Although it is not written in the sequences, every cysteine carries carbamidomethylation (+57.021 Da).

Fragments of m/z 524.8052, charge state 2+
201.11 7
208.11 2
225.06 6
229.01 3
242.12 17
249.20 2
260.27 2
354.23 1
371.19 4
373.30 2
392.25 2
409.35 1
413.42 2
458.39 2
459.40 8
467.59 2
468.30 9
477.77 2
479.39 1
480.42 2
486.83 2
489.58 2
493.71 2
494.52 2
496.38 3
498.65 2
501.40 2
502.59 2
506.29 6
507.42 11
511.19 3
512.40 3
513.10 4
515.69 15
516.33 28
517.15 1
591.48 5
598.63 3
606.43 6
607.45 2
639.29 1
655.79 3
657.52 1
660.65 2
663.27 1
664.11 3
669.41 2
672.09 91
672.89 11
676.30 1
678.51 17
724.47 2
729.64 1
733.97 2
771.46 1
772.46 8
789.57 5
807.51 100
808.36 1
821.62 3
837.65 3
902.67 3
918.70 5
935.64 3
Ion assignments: y(2) (260.27); y(3) (373.30); y(5) (591.48); y(6) (678.51); y(7) (807.51); y(8) (935.64); y(8)(2+) (468.30); b(2) (242.12); b(3) (371.19); b(8) (902.67); y(8)-H2O(2+) (459.40); b(5)-NH3 (512.40); b(7)-NH3 (772.46); a(5) (501.40); precursor-H2O(2+) (515.69); y(7) isotope (808.36)
Top hit: LQESAFLLK - 0.99
Mods: none; Chemical formula: C49H81N11O14; Backbone bonds with an ion: 7 of 8; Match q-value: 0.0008; Measured neutral mass: 1047.596 Da; Order taken from the database: A5-F6

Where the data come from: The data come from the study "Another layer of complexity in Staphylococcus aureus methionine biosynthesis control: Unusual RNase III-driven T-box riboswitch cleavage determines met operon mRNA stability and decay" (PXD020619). Biological source: Staphylococcus aureus subsp. aureus str. Newman. The enzyme used for digestion was trypsin. Fragmentation | CID. Fragment masses are of low resolution, good to about 0.5 m/z.